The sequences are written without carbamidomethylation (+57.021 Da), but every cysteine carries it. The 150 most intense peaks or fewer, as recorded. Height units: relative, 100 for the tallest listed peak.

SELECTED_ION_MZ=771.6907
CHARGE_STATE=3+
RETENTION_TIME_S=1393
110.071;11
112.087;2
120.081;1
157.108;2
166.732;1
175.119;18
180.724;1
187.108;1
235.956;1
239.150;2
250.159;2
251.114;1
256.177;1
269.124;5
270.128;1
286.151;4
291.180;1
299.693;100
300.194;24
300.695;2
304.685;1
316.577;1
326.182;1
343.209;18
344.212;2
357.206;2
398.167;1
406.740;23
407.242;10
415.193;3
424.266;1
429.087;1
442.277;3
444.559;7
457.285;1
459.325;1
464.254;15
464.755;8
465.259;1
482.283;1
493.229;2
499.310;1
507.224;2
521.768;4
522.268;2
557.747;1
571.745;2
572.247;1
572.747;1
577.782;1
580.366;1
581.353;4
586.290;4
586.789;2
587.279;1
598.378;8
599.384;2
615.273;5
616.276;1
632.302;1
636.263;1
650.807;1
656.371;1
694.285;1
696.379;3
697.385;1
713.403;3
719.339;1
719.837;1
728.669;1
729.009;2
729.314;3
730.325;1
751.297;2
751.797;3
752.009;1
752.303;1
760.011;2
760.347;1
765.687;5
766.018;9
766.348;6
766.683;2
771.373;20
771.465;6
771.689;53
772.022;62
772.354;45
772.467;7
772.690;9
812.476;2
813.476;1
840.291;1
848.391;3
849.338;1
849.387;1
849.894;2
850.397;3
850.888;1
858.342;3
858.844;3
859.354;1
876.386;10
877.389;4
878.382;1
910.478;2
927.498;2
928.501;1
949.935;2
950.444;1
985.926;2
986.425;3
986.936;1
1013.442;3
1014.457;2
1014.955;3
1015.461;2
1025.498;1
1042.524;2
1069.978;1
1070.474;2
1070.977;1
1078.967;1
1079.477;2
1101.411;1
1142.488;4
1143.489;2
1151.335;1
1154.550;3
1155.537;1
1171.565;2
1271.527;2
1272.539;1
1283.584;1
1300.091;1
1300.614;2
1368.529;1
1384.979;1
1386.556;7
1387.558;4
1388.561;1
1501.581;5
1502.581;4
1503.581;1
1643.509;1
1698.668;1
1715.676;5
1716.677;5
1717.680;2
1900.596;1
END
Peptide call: EREAENFHEEDDVDVRPAR (high, 98%)
Molecular formula: C95H145N31O37
Intensity explained: 88%
Cleavages seen: 16 of 18
Protein match: Nexilin (NEXN, Q0ZGT2)
Peak identities:
299.693 → y5++
772.022 → precursor+++ M+1
771.689 → precursor+++
772.354 → precursor+++ M+2
300.194 → y5++ M+1
406.740 → y7++
343.209 → y3
175.119 → y1
464.254 → y8++
110.071 → H immonium
876.386 → b7
407.242 → y7++ M+1
772.690 → precursor+++ M+3
766.018 → precursor-NH3+++
464.755 → y8++ M+1
598.378 → y5
1386.556 → b11
766.348 → precursor-NH3+++ M+1
269.124 → b2-NH3
1715.676 → b14
1501.581 → b12
765.687 → precursor-H2O+++
615.273 → b5
1716.677 → b14 M+1
521.768 → y9++
586.290 → y10++
286.151 → b2
1502.581 → b12 M+1
877.389 → b7 M+1
1142.488 → b9
581.353 → y5-NH3
1387.558 → b11 M+1
751.797 → b12++ M+1
415.193 → b3
729.314 → b6
858.844 → b14++ M+1
1013.442 → b8
1154.550 → y10-NH3
848.391 → a7
713.403 → y6
986.425 → b16++ M+1
696.379 → y6-NH3
858.342 → b14++
850.397 → y14++ M+1
812.476 → y7
586.789 → y10++ M+1
112.087 → R-NH3 immonium
1143.489 → b9 M+1
250.159 → y4++
599.384 → y5 M+1
766.683 → precursor-NH3+++ M+2
300.695 → y5++ M+2
751.297 → b12++
985.926 → b16++
729.009 → y18+++ M+1
1171.565 → y10
1717.680 → b14 M+2
357.206 → y6++
571.745 → b9++
849.894 → y14++
1070.474 → b18++ M+1
157.108 → y1-H2O
1042.524 → y9
1271.527 → b10
522.268 → y9++ M+1
927.498 → y8
1300.614 → y11
949.935 → y16++
910.478 → y8-NH3
507.224 → b8++
344.212 → y3 M+1
719.339 → y12++
719.837 → y12++ M+1
1070.977 → b18++ M+2
1272.539 → b10 M+1
636.263 → b10++
465.259 → y8++ M+2
424.266 → int(VRPA)
1283.584 → y11-NH3
728.669 → y18+++
482.283 → y4-NH3
950.444 → y16++ M+1
326.182 → y3-NH3
499.310 → y4
398.167 → b3-NH3
813.476 → y7 M+1
120.081 → F immonium
256.177 → int(VR)
1025.498 → y9-NH3
616.276 → b5 M+1
291.180 → y5-NH3++
572.247 → b9++ M+1
650.807 → y11++
1388.561 → b11 M+2
697.385 → y6-NH3 M+1
572.747 → b9++ M+2
849.338 → b14-H2O++
859.354 → b14++ M+2
1069.978 → b18++
928.501 → y8 M+1
1503.581 → b12 M+2
587.279 → a5
752.303 → b12++ M+2
270.128 → b2-NH3 M+1

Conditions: Sampled organism(s): Homo sapiens. The sample: clinical group: histologically normal; time: adult; material: platelets; extract: basic reversed-phase peptide fractionation; method: basic reversed-phase fractionation, LTQ Orbitrap Velos; fraction: 02. The sample was digested using trypsin. Which fragmentation method? HCD.